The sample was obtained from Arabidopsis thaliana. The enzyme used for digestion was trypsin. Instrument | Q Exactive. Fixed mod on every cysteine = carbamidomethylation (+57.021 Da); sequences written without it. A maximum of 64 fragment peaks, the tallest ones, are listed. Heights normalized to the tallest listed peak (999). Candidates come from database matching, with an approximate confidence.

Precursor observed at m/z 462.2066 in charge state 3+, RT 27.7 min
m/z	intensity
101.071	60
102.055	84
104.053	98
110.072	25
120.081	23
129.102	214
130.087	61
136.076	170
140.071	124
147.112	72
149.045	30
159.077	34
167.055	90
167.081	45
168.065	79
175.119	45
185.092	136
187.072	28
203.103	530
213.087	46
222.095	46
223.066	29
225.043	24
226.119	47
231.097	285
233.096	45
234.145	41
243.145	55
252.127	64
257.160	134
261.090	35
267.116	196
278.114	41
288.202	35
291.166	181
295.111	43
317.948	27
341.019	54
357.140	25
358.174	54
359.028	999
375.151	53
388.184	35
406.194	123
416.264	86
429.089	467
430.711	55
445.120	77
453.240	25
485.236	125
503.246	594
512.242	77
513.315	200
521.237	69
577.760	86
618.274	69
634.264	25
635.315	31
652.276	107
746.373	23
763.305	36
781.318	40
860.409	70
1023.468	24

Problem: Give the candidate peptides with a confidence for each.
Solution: TEMYNKDPN(deam)GSK [0.99]

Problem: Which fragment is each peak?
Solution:
102.055: imm(E)
104.053: imm(M)
129.102: y1-H2O
130.087: y1-NH3
136.076: imm(Y)
147.112: y1
203.103: a2
213.087: b2-H2O
231.097: b2
233.096: internal EM-CO
234.145: y2
243.145: internal NK
252.127: y5++
261.090: internal EM
267.116: internal MY-CO
278.114: internal YN
291.166: y3
295.111: internal MY
357.140: internal PN(deam)GS
358.174: internal NKD
388.184: y4-H2O
406.194: y4
430.711: y8++
485.236: y5-H2O
503.246: y5
512.242: y9++
521.237: internal YNKD
577.760: y10++
618.274: y6
746.373: y7
860.409: y8
1023.468: y9